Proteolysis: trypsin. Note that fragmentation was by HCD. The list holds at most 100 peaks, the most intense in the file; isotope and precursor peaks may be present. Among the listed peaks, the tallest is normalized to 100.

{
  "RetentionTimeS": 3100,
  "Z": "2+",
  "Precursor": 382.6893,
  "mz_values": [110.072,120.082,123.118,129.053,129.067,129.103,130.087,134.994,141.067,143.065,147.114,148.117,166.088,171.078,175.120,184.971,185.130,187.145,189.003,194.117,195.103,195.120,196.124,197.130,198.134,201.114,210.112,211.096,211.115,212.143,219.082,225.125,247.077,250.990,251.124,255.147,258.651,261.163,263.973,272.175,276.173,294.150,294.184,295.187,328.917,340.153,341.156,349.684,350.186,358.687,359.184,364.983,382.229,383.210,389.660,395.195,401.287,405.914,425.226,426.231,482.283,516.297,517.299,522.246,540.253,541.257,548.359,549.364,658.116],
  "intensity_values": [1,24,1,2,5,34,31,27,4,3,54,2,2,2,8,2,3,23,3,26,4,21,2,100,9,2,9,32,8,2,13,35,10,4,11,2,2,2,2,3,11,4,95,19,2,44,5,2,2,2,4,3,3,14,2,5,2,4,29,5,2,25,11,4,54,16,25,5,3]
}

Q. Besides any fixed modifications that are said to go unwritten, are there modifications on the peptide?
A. Yes, as follows: cyclisation to pyroglutamate on the N-terminus.

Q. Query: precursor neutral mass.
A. 763.364 Da, the result of (m/z minus 1.00728) times 2.

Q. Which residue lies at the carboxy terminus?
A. Residue: lysine (K).

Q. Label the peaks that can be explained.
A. 147.114: y1+, 294.184: y2+, 425.226: y3+, 540.253: y4+, 225.125: b2+, 340.153: b3+, 129.103: y1-H2O+, 130.087: y1-NH3+, 276.173: y2-H2O+, 522.246: y4-H2O+, 197.130: a2+, 219.082: DM-CO internal, 247.077: DM internal, 120.082: imm(F), 148.117: y1+ isotope, 198.134: a2+ isotope, 295.187: y2+ isotope, 341.156: b3+ isotope, 426.231: y3+ isotope, 541.257: y4+ isotope

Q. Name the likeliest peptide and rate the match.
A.
* [-17.0265]-QLDMFK (90%)

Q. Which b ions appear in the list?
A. b2 and b3.